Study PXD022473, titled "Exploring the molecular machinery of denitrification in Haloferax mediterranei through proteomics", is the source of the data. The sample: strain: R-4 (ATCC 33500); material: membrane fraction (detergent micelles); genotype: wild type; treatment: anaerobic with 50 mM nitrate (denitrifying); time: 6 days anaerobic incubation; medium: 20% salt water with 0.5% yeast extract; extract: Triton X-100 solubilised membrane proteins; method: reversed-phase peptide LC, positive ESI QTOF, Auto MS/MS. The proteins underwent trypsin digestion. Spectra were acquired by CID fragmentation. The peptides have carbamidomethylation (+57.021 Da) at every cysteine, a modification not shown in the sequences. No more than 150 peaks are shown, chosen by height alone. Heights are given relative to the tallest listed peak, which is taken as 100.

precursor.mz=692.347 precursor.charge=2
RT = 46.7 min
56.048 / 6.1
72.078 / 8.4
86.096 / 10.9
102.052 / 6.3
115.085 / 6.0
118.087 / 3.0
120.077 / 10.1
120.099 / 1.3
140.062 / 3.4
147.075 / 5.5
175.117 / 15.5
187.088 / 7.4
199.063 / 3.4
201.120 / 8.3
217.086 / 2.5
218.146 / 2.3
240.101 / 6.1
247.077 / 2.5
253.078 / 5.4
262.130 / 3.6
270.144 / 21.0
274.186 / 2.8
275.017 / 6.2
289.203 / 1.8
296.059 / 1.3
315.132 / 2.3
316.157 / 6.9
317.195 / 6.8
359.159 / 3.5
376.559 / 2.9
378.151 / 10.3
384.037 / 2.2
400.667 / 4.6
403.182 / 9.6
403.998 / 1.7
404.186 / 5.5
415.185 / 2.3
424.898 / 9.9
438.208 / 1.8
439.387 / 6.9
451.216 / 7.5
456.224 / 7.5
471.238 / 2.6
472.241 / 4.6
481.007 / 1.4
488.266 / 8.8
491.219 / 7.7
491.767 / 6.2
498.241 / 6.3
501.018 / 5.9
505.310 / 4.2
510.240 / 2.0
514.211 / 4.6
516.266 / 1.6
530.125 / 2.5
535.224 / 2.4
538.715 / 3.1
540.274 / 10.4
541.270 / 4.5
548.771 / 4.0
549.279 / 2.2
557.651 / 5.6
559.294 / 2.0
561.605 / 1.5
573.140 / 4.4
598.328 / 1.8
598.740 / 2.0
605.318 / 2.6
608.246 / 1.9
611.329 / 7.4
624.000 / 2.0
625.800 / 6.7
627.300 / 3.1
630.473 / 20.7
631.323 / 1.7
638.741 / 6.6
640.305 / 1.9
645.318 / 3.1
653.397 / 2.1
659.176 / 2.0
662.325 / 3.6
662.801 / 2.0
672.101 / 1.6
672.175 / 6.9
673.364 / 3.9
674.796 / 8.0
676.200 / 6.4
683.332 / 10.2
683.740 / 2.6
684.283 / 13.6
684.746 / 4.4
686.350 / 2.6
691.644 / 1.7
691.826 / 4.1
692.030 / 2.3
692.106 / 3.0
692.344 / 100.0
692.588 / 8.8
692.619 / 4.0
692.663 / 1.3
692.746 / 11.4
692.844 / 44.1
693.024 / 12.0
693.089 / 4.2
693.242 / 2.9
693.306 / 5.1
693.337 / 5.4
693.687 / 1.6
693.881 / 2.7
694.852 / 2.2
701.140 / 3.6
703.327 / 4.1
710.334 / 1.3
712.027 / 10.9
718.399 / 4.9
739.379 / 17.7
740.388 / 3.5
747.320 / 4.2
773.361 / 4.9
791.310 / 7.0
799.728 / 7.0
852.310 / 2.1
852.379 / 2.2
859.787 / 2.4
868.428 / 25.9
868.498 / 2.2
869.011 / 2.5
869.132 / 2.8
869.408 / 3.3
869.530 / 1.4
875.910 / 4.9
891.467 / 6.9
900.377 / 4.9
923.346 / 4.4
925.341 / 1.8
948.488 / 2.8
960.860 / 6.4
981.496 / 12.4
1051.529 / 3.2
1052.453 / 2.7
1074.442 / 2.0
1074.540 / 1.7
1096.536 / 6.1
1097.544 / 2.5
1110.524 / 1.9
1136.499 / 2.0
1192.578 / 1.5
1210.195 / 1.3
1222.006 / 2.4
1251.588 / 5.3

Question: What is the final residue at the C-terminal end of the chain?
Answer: Arginine (R)

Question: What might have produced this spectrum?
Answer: SSLDIEGAAEHVR (99%)

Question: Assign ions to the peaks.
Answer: 175.117 y1; 274.186 y2; 611.329 y5; 739.379 y7; 868.428 y8; 981.496 y9; 1096.536 y10; 548.771 y10^2; 605.318 y11^2; 403.182 b4; 516.266 b5; 645.318 b6; 773.361 b8; 1110.524 b11; 1192.578 y11-NH3; 640.305 y12-NH3^2; 270.144 b3-H2O; 627.300 b6-H2O; 147.075 a2; 488.266 a5; 683.332 precursor-H2O^2; 692.344 precursor^2; 72.078 Imm-V; 86.096 Imm-L/I; 404.186 b4 iso1; 740.388 y7 iso1; 1097.544 y10 iso1

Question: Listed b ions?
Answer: b4, b5, b6, b8 and b11.

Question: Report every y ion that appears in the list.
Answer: y1, y2, y5, y7, y8, y9, y10 and y11.

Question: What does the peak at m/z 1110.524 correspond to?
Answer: The m/z 1110.524 peak is b11, meaning the first 11 residues (SSLDIEGAAEH), charge 1+.